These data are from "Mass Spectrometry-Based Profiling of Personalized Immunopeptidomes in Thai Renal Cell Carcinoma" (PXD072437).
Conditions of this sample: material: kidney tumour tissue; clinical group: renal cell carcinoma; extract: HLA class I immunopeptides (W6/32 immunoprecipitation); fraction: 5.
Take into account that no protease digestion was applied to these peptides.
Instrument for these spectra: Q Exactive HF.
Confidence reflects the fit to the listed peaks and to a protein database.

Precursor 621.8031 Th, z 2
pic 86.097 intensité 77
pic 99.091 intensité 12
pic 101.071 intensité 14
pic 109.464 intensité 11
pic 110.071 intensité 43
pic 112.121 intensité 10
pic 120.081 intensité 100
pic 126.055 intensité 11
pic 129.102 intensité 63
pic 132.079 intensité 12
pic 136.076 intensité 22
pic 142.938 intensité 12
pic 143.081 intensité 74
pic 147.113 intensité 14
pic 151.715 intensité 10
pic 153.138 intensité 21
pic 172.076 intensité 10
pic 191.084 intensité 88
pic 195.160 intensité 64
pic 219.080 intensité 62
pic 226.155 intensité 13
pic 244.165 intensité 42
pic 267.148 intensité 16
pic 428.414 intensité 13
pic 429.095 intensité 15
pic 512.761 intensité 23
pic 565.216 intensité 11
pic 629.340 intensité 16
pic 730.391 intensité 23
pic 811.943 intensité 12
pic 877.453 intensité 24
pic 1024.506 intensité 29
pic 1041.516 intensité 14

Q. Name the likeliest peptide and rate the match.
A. SMFFTHTFPK, 99%

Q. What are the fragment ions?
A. 110.071 (imm(H)), 120.081 (imm(F)), 129.102 (y1-H2O), 147.113 (y1), 191.084 (a2), 219.080 (b2), 226.155 (y2-H2O), 244.165 (y2), 512.761 (y8^2), 629.340 (y5), 730.391 (y6), 877.453 (y7)

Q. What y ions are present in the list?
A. y1, y2, y5, y6, y7 and y8.

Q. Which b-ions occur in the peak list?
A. b2.

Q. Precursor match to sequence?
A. The m/z calculates to 621.8024, so the error is +1.1 ppm.